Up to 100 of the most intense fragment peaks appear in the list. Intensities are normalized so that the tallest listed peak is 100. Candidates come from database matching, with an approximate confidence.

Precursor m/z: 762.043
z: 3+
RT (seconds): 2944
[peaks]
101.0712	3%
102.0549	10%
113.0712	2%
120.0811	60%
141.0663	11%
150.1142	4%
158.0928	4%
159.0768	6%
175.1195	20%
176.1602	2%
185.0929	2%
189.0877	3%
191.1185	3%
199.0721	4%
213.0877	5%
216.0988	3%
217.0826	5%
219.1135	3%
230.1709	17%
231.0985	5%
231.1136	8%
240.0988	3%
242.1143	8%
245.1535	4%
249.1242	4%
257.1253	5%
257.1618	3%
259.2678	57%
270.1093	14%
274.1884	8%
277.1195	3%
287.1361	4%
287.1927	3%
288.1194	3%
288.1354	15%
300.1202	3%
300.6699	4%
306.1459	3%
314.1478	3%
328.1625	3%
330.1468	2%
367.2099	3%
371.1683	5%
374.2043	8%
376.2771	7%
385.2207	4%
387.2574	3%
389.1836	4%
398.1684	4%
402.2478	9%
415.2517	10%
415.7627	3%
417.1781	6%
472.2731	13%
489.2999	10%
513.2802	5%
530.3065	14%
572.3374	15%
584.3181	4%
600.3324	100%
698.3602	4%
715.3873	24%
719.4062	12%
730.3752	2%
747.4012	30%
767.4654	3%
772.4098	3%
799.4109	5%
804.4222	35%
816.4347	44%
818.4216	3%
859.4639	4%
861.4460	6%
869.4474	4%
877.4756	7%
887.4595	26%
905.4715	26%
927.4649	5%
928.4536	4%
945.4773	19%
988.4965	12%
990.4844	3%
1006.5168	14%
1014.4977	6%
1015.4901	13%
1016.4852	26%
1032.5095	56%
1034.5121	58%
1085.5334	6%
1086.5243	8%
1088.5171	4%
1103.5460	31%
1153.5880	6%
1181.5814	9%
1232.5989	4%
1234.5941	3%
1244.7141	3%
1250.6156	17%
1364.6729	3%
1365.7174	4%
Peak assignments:
m/z 175.1195: y_1 +R
m/z 274.1884: y_2 +V
m/z 402.2478: y_3 +Q
m/z 530.3065: y_4 +Q
m/z 715.3873: y_6 +NA
m/z 816.4347: y_7 +T
m/z 945.4773: y_8 +E
m/z 1032.5095: y_9 +S
m/z 1103.5460: y_10 +A
m/z 1250.6156: y_11 +F
m/z 287.1927: b_1 +[+229.1629]-G
m/z 415.2517: b_2 +Q
m/z 472.2731: b_3 +G
m/z 600.3324: b_4 +Q
m/z 747.4012: b_5 +F
m/z 804.4222: b_6 +G
m/z 905.4715: b_7 +T
m/z 1034.5121: b_8 +E
m/z 1181.5814: b_9 +F
m/z 158.0928: y_1-NH3
m/z 257.1618: y_2-NH3
m/z 385.2207: y_3-NH3
m/z 513.2802: y_4-NH3
m/z 584.3181: y_5-NH3
m/z 698.3602: y_6-NH3
m/z 799.4109: y_7-NH3
m/z 927.4649: y_8-H2O
m/z 928.4536: y_8-NH3
m/z 1014.4977: y_9-H2O
m/z 1015.4901: y_9-NH3
m/z 1085.5334: y_10-H2O
m/z 1086.5243: y_10-NH3
m/z 1232.5989: y_11-H2O
m/z 730.3752: b_5-NH3
m/z 887.4595: b_7-H2O
m/z 387.2574: a_2
m/z 572.3374: a_4
m/z 719.4062: a_5
m/z 877.4756: a_7
m/z 1006.5168: a_8
m/z 1153.5880: a_9
m/z 141.0663: int GT-H2O
m/z 159.0768: int GT
m/z 189.0877: int SE-CO
m/z 191.1185: int FA-CO
m/z 199.0721: int SE-H2O
m/z 213.0877: int TE-H2O
m/z 216.0988: int TN
m/z 217.0826: int SE
m/z 219.1135: int FA
m/z 231.0985: int TE
m/z 249.1242: int EF-CO
m/z 257.1253: int QQ
m/z 270.1093: int GTE-H2O
m/z 277.1195: int EF
m/z 287.1361: int TNA
m/z 288.1194: int GTE
m/z 288.1354: int FGT-H2O
m/z 306.1459: int FGT
m/z 314.1478: int QGQ
m/z 328.1625: int AQQ
m/z 101.0712: imm. Q
m/z 102.0549: imm. E
m/z 120.0811: imm. F
m/z 230.1709: cleaved tag
Best candidate: [+229.1629]-GQGQFGTEFASETNAQQVR
Conf.: 99%
Modifications: a TMT 6/10/11-plex tag on the N-terminus | Molecular formula: C94[13C]4H151N28[15N]O34 | Theoretical neutral mass: 2283.1083 Da | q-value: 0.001 | Protein: Small, acid-soluble spore protein gamma-type (sspE, P07784) | Position in protein: 25-43

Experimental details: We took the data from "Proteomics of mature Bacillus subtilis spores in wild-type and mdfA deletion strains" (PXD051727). The material is from Bacillus subtilis PY79. Recorded for this sample: strain: PY79; material: mature spores; extract: high pH reversed-phase peptide fraction; fraction: 3. The peptides come from proteins digested with trypsin. Acquired on Orbitrap Fusion.